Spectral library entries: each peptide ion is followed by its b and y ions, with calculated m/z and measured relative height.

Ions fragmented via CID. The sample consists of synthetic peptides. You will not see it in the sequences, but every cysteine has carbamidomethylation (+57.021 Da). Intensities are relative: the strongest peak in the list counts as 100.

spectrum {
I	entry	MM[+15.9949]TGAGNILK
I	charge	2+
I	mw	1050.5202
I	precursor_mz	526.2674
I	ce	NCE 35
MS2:
260.197|4 y2
279.083|25 b2
308.195|1 y6++
336.706|1 y7++
373.281|2 y3
380.131|9 b3
387.229|1 y8++
437.152|2 b4
460.747|10 y9++
487.324|2 y4
544.345|11 y5
565.211|1 b6
615.382|6 y6
672.404|27 y7
679.254|1 b7
773.452|100 y8
792.338|3 b8
905.422|4 b9
920.487|6 y9
}

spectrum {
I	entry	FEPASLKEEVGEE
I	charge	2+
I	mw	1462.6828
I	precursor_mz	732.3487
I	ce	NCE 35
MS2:
277.103|3 y2
277.118|3 b2
334.124|2 y3
374.171|1 b3
387.213|1 b7++
410.190|1 y7++
433.193|2 y4
445.208|1 b4
510.248|1 y9++
516.256|1 b9++
532.240|1 b5
562.235|1 y5
565.790|1 b10++
594.293|100 y11++
594.301|100 b11++
645.324|4 b6
658.814|8 y12++
658.822|8 b12++
691.278|1 y6
773.419|1 b7
819.373|5 y7
902.462|1 b8
932.457|3 y8
1019.489|5 y9
1031.504|3 b9
1090.526|1 y10
1130.573|8 b10
1187.579|15 y11
1187.594|15 b11
1316.622|1 y12
1316.637|1 b12
}

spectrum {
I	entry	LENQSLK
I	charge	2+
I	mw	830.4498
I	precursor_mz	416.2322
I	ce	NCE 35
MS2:
147.113|72 y1
238.147|6 y4++
243.134|100 b2
260.197|40 y2
347.229|11 y3
357.177|22 b3
359.690|54 y6++
475.287|5 y4
485.235|19 b4
572.267|21 b5
589.330|88 y5
685.352|74 b6
718.373|54 y6
}